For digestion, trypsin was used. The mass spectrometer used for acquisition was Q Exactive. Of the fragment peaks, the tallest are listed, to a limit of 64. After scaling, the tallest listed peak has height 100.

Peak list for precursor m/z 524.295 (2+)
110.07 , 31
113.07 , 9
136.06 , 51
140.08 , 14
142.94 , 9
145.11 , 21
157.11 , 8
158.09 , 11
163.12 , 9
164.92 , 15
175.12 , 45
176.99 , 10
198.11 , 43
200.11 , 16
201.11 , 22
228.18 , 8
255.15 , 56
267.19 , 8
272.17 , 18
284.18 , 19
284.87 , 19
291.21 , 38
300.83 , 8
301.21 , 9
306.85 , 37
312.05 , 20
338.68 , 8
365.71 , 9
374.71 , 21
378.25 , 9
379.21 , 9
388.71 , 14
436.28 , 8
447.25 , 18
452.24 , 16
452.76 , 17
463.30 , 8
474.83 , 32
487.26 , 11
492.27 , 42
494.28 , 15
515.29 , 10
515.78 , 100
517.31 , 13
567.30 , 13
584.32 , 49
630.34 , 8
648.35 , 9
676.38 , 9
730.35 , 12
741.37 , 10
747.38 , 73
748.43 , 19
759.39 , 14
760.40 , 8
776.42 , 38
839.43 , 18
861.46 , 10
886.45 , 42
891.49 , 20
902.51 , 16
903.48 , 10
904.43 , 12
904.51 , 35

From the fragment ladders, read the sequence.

The neutral mass calculated from the precursor m/z 524.295 and charge 2+ is 1046.575 Da.

y ladder (C-terminus first), start = water + proton (19.018):
y1 175.12: +156.10 = R
y2 272.17: +97.05 = P
y4 487.26: +215.09 = perhaps N + T, or Q + S (order unknown)
y5 584.32: +97.06 = P
y6 747.38: +163.06 = Y
What remains between the final y ion and the whole peptide (MH+)? 300.20 = R with the terminal +144.10

b ladder, starting at 1.007 for a proton, read from the N-terminus:
b1 301.21: +300.20 = R with the terminal +144.10
b(n) 648.35: +347.14 = a gap (residues unknown)
b(n) 776.42: +128.07 = Q
Delta (MH+ - H2O - last b): 253.15 = perhaps P + R (order unknown)

The complement of y 487.26 lies 87.02 from b 648.35: S

The peptide [+144.1021]-RYPSQPR is the match, with a theoretical mass of 1046.574 Da.

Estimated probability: 99%
Interpreted peaks: intact tag 145.11 | y1-H2O 157.11 | y1-NH3 158.09 | y1 175.12 | y2-NH3 255.15 | y2 272.17 | b1 301.21 | b5^2+ 388.71 | a2 436.28 | b2-NH3 447.25 | y4 487.26 | parent-H2O^2+ 515.29 | parent-NH3^2+ 515.78 | y5 584.32 | b4-H2O 630.34 | b4 648.35 | y6-NH3 730.35 | y6 747.38 | a5 748.43 | b5-NH3 759.39 | b5 776.42